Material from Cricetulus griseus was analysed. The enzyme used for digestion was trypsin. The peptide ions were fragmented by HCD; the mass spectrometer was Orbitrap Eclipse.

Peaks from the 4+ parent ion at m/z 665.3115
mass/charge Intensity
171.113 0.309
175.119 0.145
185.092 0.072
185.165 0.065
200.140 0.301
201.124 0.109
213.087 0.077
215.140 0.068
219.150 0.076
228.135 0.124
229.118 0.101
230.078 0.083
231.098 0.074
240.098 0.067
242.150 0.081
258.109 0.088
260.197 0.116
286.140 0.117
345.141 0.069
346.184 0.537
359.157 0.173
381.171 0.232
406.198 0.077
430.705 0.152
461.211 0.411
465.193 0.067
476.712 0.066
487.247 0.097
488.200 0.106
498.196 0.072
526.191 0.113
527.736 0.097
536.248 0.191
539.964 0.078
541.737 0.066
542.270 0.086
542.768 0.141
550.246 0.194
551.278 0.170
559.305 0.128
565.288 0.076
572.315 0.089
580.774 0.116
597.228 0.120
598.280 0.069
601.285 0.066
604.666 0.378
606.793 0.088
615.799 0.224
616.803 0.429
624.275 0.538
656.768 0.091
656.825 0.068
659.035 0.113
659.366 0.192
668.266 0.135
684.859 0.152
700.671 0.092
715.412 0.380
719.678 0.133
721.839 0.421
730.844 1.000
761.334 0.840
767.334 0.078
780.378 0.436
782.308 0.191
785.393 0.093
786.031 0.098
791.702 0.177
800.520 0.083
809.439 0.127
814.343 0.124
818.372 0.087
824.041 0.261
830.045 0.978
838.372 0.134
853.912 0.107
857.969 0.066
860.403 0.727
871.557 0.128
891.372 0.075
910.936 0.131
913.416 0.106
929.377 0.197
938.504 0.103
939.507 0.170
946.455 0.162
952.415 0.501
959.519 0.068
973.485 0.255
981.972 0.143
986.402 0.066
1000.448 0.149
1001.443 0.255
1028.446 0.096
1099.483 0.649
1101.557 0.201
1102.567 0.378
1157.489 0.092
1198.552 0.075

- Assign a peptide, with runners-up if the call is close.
  GIDSEGHAANFVETEQIVHYN[Deamidated]GNR - 98%

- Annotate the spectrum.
  171.11 (b2), 175.12 (y1), 201.12 (internal ID-CO), 213.09 (internal ET-H2O), 229.12 (internal ID), 231.10 (internal ET), 240.10 (internal EQ-H2O), 242.15 (internal QI), 258.11 (internal EQ), 286.14 (b3), 346.18 (y3), 359.16 (internal TEQ), 381.17 (y6²⁺), 430.71 (y7²⁺), 461.21 (y4), 476.71 (b10²⁺), 487.25 (y8²⁺), 488.20 (internal ETEQ), 541.74 (b11-NH3²⁺), 542.77 (y9-NH3²⁺), 550.25 (b11²⁺), 551.28 (y9²⁺), 606.79 (y10-H2O²⁺), 615.80 (y10²⁺), 624.28 (y5), 700.67 (y18³⁺), 719.68 (y19³⁺), 721.84 (y12-H2O²⁺), 730.84 (y12²⁺), 761.33 (y6), 767.33 (b8), 780.38 (y13²⁺), 791.70 (y21³⁺), 830.05 (y22³⁺), 838.37 (b9), 853.91 (y14²⁺), 860.40 (y7), 910.94 (y15²⁺), 946.46 (y16²⁺), 952.42 (b10), 973.49 (y8), 981.97 (y17²⁺), 1099.48 (b11), 1101.56 (y9), 1198.55 (b12)

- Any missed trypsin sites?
  There are none.

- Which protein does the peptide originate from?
  LIM domain-containing protein 1 (H671_4g13220, A0A061I149), residues 868 to 891; number of other genes with the same peptide: 1.